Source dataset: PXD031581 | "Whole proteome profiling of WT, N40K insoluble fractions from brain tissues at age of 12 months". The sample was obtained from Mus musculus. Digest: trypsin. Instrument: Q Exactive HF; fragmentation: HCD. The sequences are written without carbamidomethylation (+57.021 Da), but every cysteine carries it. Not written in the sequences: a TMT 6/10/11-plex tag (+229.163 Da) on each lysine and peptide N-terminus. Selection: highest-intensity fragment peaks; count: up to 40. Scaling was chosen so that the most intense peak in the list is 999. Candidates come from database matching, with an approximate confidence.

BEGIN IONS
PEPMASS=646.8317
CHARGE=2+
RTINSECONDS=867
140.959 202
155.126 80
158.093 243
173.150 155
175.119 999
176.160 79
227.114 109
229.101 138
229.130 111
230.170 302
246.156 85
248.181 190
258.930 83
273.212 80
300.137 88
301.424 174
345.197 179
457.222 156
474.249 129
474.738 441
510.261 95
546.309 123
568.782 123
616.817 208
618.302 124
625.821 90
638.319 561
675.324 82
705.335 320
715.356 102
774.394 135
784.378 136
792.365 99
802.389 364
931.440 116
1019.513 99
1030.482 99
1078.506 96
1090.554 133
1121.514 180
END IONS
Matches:
1. DSRSGSPMAR	0.99
PTMs: only the fixed ones
Molecular formula: C48[13C]4H90N17[15N]O18S
Theoretical neutral mass: 1291.6506 Da
Error: -1.3 ppm
Intensity explained: 62%
Bonds covered: 6 of 9
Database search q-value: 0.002
Peak identities: 175.119: y1, 638.319: parent-NH3++, 474.738: y9++, 802.389: b6-NH3, 705.335: y7, 230.170: whole tag, 158.093: y1-NH3, 345.197: b1, 457.222: y4-NH3, 229.101: PM internal, 474.249: y4, 618.302: y6, 931.440: y9-NH3, 229.130: y2-NH3, 715.356: b5-NH3, 1030.482: b8-NH3, 300.137: PMA internal, 246.156: y2